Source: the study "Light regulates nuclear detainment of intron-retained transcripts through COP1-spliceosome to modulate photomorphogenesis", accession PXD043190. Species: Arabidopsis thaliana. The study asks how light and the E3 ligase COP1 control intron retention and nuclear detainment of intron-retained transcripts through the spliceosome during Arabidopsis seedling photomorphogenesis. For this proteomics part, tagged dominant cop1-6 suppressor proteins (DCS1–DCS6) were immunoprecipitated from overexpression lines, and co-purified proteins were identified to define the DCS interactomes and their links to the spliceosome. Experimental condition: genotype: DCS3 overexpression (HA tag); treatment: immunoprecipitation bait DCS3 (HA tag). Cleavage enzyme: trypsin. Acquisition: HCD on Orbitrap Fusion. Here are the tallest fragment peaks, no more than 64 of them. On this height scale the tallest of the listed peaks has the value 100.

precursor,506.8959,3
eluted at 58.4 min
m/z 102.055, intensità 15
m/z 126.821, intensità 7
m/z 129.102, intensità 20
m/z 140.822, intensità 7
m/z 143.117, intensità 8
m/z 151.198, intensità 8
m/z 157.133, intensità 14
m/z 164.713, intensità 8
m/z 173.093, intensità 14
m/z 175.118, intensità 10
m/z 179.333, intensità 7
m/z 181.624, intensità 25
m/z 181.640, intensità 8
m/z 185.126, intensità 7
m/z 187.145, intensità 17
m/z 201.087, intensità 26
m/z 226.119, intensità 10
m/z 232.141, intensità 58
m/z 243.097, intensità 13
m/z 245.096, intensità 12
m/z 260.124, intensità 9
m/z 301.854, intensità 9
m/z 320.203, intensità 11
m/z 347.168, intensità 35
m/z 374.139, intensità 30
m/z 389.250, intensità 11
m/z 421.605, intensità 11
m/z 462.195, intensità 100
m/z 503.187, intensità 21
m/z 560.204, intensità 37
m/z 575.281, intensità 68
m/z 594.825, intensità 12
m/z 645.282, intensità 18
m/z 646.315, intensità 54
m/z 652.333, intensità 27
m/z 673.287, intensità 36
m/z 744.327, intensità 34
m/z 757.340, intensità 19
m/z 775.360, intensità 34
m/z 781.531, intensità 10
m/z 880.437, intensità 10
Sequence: PM[Oxidation]EEGLAEAIDDGR
ID confidence: high, 98%
Close rivals: none found
Elemental formula: C61H99N17O26S; Theoretical neutral mass: 1517.6668 Da; Cleavages seen: 12 of 13; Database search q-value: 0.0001; From protein: Elongation factor 2 (LOS1, Q9ASR1); Taxon: Arabidopsis thaliana; Precursor neutral mass: 1517.666 Da
Fragment annotation: 102.055 -> E immonium, 173.093 -> int. AE-28, 175.118 -> y_1, 201.087 -> int. AE, 232.141 -> y_2, 245.096 -> b_2, 347.168 -> y_3, 374.139 -> b_3, 462.195 -> y_4, 503.187 -> b_4, 560.204 -> b_5, 575.281 -> y_5, 646.315 -> y_6, 673.287 -> b_6, 744.327 -> b_7, 757.340 -> y_7-18, 775.360 -> y_7